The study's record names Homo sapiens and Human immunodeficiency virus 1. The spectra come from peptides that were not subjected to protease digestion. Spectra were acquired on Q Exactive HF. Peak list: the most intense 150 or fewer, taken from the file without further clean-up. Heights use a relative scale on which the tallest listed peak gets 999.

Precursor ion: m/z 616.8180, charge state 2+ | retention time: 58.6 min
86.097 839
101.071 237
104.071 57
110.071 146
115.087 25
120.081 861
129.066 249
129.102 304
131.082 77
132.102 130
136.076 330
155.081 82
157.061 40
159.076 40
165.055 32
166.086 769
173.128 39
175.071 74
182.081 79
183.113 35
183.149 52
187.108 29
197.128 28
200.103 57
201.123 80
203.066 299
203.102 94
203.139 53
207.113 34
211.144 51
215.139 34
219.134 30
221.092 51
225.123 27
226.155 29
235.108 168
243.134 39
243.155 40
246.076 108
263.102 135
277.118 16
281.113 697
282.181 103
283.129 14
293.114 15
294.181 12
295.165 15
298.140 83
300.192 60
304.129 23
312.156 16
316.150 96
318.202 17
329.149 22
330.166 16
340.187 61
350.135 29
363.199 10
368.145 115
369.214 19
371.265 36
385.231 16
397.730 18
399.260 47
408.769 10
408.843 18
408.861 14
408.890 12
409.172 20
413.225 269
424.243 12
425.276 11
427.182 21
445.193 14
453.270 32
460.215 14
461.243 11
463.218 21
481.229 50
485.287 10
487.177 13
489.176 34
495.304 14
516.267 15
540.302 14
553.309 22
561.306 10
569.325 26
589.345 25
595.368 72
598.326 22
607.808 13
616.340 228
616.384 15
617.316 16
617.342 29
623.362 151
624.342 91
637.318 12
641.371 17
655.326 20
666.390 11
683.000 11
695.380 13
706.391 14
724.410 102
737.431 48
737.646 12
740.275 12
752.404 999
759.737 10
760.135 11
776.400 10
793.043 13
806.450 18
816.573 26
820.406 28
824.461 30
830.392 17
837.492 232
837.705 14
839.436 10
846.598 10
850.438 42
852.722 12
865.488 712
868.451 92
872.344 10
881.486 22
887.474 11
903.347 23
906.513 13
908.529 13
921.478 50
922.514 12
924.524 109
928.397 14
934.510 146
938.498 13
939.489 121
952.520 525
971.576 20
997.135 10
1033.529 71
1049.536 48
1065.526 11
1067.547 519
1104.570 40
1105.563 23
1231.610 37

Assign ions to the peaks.
y1 +F (166.09), y2 +D (281.11), y3 +S (368.15), y4 +L (481.23), y7 +PLE (820.41), y9 +GR (1033.53), y10 +A (1104.57), b2 +GA (129.07), b3 +A (200.10), b5 +GR (413.23), b7 +PL (623.36), b8 +E (752.40), b9 +L (865.49), b10 +S (952.52), b11 +D (1067.55), y2-18 (263.10), y3-18 (350.14), y4-18 (463.22), b9-18^2 (424.24), b10-18 (934.51), b11-18 (1049.54), a2 (101.07), a5 (385.23), a7 (595.37), a8 (724.41), a9 (837.49), a10 (924.52), p-18^2 (607.81), internal LS-28 (173.13), internal SD-28 (175.07), internal LS-18 (183.11), internal PL-28 (183.15), internal LS (201.12), internal SD (203.07), internal PL (211.14), internal LE-28 (215.14), internal LE-18 (225.12), internal LE (243.13), internal LSD-18 (298.14), internal ELS-18 (312.16), internal LSD (316.15), internal ELS (330.17), internal PLE (340.19), internal ELSD (445.19), internal PLEL (453.27), internal PLELS (540.30), internal PLELSD (655.33), L/I immonium (86.10), F immonium (120.08)

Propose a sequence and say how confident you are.
GAAGRPLELSDF
Assignment confidence: 99%

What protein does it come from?
Lamina-associated polypeptide 2, isoforms beta/gamma (TMPO, P42167, Homo sapiens), residues 369 to 380.

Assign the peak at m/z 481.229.
At m/z 481.229 the ion is y4, which denotes the last 4 residues (LSDF), charge 1+.